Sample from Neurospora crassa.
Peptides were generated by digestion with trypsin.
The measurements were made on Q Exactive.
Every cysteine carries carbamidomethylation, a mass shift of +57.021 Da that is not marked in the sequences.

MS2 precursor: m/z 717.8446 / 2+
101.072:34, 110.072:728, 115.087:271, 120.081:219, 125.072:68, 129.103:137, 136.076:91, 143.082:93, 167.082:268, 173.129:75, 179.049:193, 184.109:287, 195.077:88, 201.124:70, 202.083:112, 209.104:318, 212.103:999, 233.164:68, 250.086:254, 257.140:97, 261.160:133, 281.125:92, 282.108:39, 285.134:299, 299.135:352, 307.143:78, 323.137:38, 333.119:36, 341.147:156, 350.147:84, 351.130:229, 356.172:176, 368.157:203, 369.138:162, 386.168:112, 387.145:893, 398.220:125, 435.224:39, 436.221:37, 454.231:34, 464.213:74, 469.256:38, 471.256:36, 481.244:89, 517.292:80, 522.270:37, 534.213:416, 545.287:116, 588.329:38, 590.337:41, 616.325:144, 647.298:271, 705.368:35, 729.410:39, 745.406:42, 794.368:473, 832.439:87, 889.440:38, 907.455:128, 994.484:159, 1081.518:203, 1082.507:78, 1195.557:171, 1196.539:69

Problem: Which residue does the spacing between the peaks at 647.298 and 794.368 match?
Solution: The distance between the peaks is 147.070, which fits the residue mass of phenylalanine (F), 147.068.

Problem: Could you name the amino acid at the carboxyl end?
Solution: Residue: cysteine (C).

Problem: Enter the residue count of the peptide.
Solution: Number of residues: 13.

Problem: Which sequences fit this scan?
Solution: AAPNSSIFLFHAC
Posterior probability: 0.99

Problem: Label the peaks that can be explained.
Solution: 212.10 internal-PN; 387.15 y3; 110.07 imm. H; 794.37 y6; 534.21 y4; 299.14 internal-PNS; 209.10 internal-HA; 285.13 internal-FH; 184.11 internal-PN-CO; 115.09 a2; 647.30 y5; 250.09 y2; 120.08 imm. F; 1081.52 y9; 179.05 y1; 356.17 internal-FHA; 1195.56 y10; 369.14 y3-H2O; 994.48 y8; 261.16 internal-IF; 907.46 y7; 398.22 internal-LFH; 545.29 internal-FLFH; 202.08 internal-NS; 386.17 internal-PNSS; 257.14 internal-FH-CO; 143.08 b2; 281.13 internal-PNS-H2O; 173.13 internal-SI-CO; 201.12 internal-SI; 125.07 b2-H2O; 233.16 internal-IF-CO; 435.22 internal-SSIF; 469.26 internal-LFHA; 454.23 y7++

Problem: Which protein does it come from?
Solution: Aspartate aminotransferase (NCU08411, V5IQA2), residues 198 to 210.

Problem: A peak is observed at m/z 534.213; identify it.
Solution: The ion y4 gives the peak at m/z 534.213; it corresponds to the last 4 residues (FHAC), charge 1+.